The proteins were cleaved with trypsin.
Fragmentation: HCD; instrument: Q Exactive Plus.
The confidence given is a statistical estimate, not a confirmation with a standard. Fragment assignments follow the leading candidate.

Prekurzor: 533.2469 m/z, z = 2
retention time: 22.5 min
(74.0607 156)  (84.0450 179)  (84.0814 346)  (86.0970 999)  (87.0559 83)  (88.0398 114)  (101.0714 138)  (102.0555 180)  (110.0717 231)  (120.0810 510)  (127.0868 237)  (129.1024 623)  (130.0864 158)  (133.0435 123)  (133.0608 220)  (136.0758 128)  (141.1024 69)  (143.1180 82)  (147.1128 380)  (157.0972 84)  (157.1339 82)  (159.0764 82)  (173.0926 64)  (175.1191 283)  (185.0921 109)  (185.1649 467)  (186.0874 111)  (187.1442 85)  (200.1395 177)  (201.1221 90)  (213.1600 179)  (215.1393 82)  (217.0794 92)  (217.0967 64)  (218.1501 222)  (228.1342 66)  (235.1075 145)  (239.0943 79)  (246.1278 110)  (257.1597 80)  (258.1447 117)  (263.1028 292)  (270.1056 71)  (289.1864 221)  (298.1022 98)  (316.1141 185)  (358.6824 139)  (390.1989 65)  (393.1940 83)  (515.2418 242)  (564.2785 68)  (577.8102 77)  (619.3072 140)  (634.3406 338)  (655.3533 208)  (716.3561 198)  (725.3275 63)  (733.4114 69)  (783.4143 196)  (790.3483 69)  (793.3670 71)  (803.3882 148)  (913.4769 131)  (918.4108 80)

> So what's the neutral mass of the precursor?
1064.479 Da = 2 × (m/z − 1.00728).

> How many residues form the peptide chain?
10 amino acid residues.

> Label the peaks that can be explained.
147.1128 (y1 +K) | 390.1989 (y3 +NE) | 619.3072 (y6 +SAA) | 716.3561 (y7 +P) | 358.6824 (y7++) | 803.3882 (y8 +S) | 918.4108 (y9 +D) | 263.1028 (b2 +FD) | 129.1024 (y1-H2O) | 130.0864 (y1-NH3) | 258.1447 (y2-H2O) | 515.2418 (y5-NH3) | 393.1940 (y8-H2O++) | 235.1075 (a2) | 84.0450 (Imm-E-H2O) | 84.0814 (Imm-K-NH3) | 87.0559 (Imm-N) | 88.0398 (Imm-D) | 102.0555 (Imm-E) | 120.0810 (Imm-F)

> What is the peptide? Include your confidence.
- FDSPSAANEK (confidence 99%)